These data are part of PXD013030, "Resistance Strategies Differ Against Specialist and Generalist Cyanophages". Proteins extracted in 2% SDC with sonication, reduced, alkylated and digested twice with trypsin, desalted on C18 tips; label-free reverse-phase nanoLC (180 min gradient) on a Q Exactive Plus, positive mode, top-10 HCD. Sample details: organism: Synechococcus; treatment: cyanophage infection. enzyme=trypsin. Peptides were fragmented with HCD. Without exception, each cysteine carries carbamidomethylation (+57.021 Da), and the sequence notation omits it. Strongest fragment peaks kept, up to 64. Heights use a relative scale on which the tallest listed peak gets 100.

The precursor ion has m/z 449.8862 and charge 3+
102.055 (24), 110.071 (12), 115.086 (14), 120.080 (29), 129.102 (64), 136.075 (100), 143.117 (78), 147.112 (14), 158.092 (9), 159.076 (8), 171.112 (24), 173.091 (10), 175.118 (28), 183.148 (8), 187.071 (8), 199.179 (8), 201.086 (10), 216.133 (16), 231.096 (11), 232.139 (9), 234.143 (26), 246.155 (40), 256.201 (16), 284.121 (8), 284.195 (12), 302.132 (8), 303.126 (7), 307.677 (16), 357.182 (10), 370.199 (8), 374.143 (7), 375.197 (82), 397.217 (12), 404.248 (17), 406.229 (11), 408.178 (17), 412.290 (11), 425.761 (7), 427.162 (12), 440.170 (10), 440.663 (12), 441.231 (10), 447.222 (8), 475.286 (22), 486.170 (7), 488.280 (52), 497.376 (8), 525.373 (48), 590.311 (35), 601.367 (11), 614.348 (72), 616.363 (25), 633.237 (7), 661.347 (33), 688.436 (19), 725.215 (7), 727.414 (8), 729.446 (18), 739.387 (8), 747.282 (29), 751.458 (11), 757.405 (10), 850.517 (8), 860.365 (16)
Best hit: CSHTFNLLEAR (almost certain, 99%)
Chemical formula: C57H90N18O18S
Calculated monoisotopic mass: 1346.6401 Da
Error: -2.5 ppm
Bonds covered: 7 of 10
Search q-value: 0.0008
Fragment annotation:
102.055 → immonium E
110.071 → immonium H
120.080 → immonium F
158.092 → y1-NH3
175.118 → y1
246.155 → y2
357.182 → y3-H2O
374.143 → b6 2+
375.197 → y3
486.170 → b4
488.280 → y4
601.367 → y5
633.237 → b5
747.282 → b6
860.365 → b7